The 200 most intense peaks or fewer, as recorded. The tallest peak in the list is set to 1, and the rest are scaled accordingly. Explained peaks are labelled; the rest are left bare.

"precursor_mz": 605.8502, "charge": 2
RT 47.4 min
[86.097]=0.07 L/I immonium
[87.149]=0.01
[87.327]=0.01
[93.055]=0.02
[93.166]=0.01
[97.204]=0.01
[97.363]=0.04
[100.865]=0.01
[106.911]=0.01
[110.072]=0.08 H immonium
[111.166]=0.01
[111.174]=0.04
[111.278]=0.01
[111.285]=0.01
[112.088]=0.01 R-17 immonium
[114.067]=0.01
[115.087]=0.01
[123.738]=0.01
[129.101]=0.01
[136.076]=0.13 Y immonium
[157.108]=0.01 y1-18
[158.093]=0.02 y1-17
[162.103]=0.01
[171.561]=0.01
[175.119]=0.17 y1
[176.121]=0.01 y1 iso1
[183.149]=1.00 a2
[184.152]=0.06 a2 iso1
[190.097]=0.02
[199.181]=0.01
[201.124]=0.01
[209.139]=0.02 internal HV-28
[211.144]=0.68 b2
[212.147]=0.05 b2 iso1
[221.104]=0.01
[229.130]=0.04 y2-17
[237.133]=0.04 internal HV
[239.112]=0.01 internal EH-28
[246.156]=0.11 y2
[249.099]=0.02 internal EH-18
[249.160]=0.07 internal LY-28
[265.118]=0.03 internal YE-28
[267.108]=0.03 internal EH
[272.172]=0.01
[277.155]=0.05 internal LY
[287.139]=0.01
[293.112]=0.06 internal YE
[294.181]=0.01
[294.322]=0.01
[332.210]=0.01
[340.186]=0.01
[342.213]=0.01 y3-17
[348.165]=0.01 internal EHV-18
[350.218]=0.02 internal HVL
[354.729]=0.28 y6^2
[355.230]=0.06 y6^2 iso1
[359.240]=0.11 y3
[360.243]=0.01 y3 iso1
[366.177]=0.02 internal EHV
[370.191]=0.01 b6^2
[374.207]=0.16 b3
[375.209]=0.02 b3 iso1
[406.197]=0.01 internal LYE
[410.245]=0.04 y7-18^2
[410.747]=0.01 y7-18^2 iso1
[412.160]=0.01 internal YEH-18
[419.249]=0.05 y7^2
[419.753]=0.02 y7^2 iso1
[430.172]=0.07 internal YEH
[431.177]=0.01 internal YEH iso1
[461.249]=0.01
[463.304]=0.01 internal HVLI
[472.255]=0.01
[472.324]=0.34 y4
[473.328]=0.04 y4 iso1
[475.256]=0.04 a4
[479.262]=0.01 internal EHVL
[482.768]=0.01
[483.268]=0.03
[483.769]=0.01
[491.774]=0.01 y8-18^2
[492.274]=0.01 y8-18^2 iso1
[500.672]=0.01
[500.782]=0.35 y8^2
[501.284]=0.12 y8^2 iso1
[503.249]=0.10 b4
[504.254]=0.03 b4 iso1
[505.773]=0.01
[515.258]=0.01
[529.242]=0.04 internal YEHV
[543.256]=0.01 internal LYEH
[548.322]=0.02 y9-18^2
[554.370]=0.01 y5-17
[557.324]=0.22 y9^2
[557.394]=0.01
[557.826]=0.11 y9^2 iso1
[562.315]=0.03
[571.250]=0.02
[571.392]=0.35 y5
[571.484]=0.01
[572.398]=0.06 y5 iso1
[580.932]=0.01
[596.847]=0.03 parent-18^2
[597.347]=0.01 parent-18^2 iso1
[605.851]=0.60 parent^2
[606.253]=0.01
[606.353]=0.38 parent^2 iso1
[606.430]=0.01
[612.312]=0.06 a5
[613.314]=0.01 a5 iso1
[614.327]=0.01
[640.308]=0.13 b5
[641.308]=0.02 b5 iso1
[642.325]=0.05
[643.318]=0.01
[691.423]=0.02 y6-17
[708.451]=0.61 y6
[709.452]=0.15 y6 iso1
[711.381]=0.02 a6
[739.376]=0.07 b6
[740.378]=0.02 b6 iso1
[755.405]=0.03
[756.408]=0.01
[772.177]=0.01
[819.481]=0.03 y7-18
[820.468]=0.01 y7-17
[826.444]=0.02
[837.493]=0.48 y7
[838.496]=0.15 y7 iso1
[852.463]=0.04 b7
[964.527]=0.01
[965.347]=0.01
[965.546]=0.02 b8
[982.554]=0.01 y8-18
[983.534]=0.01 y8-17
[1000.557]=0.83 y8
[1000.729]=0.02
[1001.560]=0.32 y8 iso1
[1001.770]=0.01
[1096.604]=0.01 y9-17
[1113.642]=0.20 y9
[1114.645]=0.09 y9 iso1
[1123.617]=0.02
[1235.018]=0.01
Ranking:
#1 PLYEHVLIAR - 99%
Chemical formula: C57H91N15O14; Monoisotopic mass: 1209.6870 Da; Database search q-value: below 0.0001; Precursor neutral mass: 1209.686 Da

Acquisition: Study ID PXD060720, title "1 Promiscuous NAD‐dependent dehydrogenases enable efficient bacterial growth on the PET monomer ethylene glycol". The sample derives from Paracoccus denitrificans SD1. Conditions of this sample: material: cells. The digesting enzyme was trypsin. Setup: Orbitrap Exploris 480, HCD.